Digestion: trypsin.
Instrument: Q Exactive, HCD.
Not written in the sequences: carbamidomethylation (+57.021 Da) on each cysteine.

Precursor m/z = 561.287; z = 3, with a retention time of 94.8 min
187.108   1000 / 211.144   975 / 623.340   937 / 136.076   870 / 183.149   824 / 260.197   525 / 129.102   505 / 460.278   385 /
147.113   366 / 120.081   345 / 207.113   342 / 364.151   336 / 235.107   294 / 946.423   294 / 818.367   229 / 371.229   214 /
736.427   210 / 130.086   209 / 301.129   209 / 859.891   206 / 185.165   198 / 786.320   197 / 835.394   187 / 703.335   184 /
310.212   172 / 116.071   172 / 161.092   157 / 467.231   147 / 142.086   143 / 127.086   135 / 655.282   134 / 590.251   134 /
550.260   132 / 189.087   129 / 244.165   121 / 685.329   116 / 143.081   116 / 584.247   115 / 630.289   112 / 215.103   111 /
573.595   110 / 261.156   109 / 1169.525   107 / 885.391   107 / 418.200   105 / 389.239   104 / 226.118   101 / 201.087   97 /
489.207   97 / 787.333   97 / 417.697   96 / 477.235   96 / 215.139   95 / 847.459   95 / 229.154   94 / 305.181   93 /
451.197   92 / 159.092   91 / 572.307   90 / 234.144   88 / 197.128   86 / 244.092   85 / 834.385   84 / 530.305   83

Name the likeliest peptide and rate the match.
STYHTLDQIYAELK, near certain

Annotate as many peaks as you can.
y1-H2O (129.102), y1-NH3 (130.086), imm(Y) (136.076), y1 (147.113), a2 (161.092), b2 (189.087), y2 (260.197), int(YAE) (364.151), y3-H2O (371.229), y3 (389.239), y4 (460.278), int(IYAE) (477.235), b4 (489.207), b5 (590.251), y5 (623.340), b6-H2O (685.329), b6 (703.335), y6 (736.427), b7 (818.367), y7-NH3 (847.459), b8 (946.423)